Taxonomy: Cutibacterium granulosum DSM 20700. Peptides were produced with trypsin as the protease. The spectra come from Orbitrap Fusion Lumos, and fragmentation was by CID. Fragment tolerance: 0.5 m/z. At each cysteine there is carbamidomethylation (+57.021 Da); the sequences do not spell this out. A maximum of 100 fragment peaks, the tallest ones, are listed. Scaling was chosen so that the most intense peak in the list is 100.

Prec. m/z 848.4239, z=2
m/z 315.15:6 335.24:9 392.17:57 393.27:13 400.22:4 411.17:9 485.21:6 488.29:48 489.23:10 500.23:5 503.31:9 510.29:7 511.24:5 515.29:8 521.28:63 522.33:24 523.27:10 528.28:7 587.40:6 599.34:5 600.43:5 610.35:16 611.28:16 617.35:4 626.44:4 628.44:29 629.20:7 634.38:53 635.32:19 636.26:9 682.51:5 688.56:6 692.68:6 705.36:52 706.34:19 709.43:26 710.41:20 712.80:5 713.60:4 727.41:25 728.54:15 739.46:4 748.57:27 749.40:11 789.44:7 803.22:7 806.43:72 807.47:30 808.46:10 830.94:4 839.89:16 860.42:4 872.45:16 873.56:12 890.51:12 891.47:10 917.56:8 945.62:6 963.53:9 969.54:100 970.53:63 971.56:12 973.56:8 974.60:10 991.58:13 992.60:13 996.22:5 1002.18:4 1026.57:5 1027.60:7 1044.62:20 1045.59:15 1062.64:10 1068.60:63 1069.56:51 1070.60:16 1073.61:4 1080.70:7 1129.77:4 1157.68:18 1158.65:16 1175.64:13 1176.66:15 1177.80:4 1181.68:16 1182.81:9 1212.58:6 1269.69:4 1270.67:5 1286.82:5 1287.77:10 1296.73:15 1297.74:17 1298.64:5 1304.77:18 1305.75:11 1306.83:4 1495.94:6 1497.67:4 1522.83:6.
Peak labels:
y2 +CR	335.24
y3 +G	392.17
y4 +E	521.28
y5 +L	634.38
y6 +A	705.36
y7 +T	806.43
y8 +Y	969.54
y9 +V	1068.60
y10 +I	1181.68
y11 +D	1296.73
y13 +AQ	1495.94
y13++	748.57
b4	400.22
b5 +D	515.29
b6 +I	628.44
b7 +V	727.41
b8 +Y	890.51
b9 +T	991.58
b10 +A	1062.64
b11 +L	1175.64
b12 +E	1304.77
y4-H2O	503.31
y5-NH3	617.35
y7-NH3	789.44
b6-H2O	610.35
b6-NH3	611.28
b7-H2O	709.43
b8-H2O	872.45
b9-H2O	973.56
b9-NH3	974.60
b10-H2O	1044.62
b11-H2O	1157.68
b12-H2O	1286.82
b12-NH3	1287.77
a6	600.43
y3 M+1	393.27
y4 M+1	522.33
y5 M+1	635.32
y6 M+1	706.34
b7 M+1	728.54
y7 M+1	807.47
y8 M+1	970.53
y9 M+1	1069.56
y10 M+1	1182.81
b12 M+1	1305.75
Interpretation: TVAQDIVYTALEGCR 0.99
Modified residues: only the fixed ones
Monoisotopic mass: 1694.8298 Da
Precursor error: +2.0 ppm
Explained intensity: 70%
Bonds covered: 11 of 14
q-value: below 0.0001